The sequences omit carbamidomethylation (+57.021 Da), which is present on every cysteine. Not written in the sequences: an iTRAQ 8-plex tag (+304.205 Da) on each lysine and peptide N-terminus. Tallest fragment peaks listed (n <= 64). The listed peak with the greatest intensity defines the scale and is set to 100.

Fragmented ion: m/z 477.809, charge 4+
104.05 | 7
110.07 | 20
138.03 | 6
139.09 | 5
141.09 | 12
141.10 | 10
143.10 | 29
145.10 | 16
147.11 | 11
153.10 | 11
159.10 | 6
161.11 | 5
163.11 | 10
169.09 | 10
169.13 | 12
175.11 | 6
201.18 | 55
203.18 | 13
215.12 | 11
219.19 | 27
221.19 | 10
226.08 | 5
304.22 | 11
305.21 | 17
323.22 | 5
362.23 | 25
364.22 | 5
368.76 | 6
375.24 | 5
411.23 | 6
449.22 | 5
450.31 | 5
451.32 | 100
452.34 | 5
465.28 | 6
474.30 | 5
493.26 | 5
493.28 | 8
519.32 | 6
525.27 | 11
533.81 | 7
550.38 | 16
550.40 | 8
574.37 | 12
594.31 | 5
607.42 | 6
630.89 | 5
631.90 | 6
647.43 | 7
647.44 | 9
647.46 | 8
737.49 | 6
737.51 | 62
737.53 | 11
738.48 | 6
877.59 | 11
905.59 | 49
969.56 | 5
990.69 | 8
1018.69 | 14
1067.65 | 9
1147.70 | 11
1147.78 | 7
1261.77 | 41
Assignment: KPAIENPVK - 99%
Formula: C66[13C]21H150N21[15N]3O22
Bonds covered: 7 of 8
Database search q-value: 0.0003
Measured neutral mass: 1907.207 Da
Order not fixed by the main ion series: P2-A3
Explained peaks: 451.32 = y1, 525.27 = int(PAIEN), 550.38 = y2, 574.37 = b5^2+, 647.44 = y3, 737.51 = b1, 877.59 = a3, 905.59 = b3, 990.69 = a4, 1018.69 = b4, 1261.77 = b6

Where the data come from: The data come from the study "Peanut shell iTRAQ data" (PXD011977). Species of origin: Arachis hypogaea. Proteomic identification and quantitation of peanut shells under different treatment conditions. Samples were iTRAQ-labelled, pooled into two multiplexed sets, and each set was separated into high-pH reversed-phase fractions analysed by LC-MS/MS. Experimental condition: run type: fraction series; material: shell; extract: high-pH reversed-phase peptide fraction; itraq channels: mixed treatment conditions. Digestion: trypsin. The data come from TripleTOF 5600.